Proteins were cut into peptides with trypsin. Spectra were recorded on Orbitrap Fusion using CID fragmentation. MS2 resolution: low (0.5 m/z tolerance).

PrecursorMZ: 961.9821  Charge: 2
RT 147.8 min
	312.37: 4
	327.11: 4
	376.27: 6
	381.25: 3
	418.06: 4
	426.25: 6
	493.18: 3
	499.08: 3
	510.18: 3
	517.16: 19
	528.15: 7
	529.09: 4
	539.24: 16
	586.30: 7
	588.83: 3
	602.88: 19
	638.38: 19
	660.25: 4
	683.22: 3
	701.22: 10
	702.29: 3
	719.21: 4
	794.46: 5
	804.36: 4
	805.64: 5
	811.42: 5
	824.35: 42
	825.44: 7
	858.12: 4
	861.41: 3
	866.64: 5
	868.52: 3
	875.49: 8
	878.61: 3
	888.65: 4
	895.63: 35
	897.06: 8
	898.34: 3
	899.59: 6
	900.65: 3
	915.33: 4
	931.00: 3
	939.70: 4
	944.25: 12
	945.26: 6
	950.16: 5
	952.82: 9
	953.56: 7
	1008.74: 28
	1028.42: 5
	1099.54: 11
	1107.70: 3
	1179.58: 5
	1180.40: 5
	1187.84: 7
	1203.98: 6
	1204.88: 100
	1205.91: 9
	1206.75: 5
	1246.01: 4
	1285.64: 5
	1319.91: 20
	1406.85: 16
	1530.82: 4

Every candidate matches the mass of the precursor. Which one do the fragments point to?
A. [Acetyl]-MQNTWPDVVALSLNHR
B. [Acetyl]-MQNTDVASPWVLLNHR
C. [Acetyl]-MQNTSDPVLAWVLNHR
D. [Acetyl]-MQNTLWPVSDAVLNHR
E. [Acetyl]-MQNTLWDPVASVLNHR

[Acetyl]-MQNTSDPVLAWVLNHR, candidate C.

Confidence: 0.99
Ion assignments: 312.37 (y2); 426.25 (y3); 499.08 (b4-H2O); 517.16 (b4); 539.24 (y4); 586.30 (b5-H2O); 602.88 (y10^2); 638.38 (y5); 701.22 (b6-H2O); 719.21 (b6); 811.42 (y14^2); 824.35 (y6); 825.44 (y6 13C); 875.49 (y15^2); 878.61 (y7-NH3); 895.63 (y7); 898.34 (b8-NH3); 915.33 (b8); 952.82 (precursor-H2O^2); 1008.74 (y8); 1028.42 (b9); 1099.54 (b10); 1107.70 (y9); 1187.84 (y10-NH3); 1204.88 (y10); 1205.91 (y10 13C); 1285.64 (b11); 1319.91 (y11); 1406.85 (y12)